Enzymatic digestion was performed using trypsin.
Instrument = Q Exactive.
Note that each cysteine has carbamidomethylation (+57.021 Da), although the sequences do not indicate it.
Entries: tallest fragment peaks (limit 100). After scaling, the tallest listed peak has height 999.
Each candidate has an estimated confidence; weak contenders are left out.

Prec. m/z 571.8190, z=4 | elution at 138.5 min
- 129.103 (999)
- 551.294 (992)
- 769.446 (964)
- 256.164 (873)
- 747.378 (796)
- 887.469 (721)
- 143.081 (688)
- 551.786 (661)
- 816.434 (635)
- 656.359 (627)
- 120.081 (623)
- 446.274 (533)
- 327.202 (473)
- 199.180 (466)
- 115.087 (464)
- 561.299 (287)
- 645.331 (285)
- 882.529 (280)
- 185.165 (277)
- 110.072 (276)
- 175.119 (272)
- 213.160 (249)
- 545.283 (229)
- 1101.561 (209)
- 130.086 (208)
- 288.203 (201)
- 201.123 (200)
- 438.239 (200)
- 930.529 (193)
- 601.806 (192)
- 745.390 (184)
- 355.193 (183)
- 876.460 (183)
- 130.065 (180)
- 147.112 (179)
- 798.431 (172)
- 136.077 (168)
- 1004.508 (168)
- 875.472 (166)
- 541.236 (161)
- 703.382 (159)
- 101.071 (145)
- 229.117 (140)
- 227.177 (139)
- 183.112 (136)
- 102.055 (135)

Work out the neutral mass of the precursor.
2283.247 Da, obtained as 4 × (m/z − 1.00728).

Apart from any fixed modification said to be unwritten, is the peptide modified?
None to report.

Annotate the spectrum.
102.055 = imm E | 175.119 = y1 | 199.180 = a2 | 227.177 = b2 | 438.239 = y7++ | 446.274 = y4 | 551.294 = y9++ | 561.299 = y5 | 601.806 = y10++ | 645.331 = y11++ | 656.359 = b6 | 747.378 = y6 | 769.446 = b7 | 875.472 = y7 | 882.529 = b8 | 1004.508 = y8 | 1101.561 = y9

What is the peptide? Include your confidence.
LLDKGEIIISTPEKWDALSR
Conf.: firm, 99%